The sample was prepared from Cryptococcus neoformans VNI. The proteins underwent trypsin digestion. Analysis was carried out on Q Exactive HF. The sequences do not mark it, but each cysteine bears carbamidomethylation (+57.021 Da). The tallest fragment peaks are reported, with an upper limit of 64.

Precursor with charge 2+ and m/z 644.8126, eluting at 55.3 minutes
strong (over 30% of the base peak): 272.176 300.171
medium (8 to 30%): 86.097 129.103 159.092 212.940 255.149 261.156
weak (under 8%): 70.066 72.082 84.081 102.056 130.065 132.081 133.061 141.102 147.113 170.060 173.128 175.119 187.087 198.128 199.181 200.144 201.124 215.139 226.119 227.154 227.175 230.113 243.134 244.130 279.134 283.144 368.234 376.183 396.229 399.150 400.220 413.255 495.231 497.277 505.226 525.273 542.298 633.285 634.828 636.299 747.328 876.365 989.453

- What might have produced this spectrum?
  {"WIIENQEDNK": 0.99}

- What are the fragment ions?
  147.113 = y(1) | 261.156 = y(2) | 376.183 = y(3) | 505.226 = y(4) | 633.285 = y(5) | 747.328 = y(6) | 876.365 = y(7) | 989.453 = y(8) | 495.231 = y(8)++ | 300.171 = b(2) | 413.255 = b(3) | 542.298 = b(4) | 129.103 = y(1)-H2O | 244.130 = y(2)-NH3 | 272.176 = a(2) | 636.299 = parent-NH3++ | 199.181 = int(II-CO) | 215.139 = int(IE-CO) | 227.175 = int(II) | 243.134 = int(IE) | 84.081 = imm(K-NH3) | 86.097 = imm(L/I) | 102.056 = imm(E) | 159.092 = imm(W)

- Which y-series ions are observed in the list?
  y1, y2, y3, y4, y5, y6, y7 and y8.

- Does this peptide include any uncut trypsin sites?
  No missed cleavages.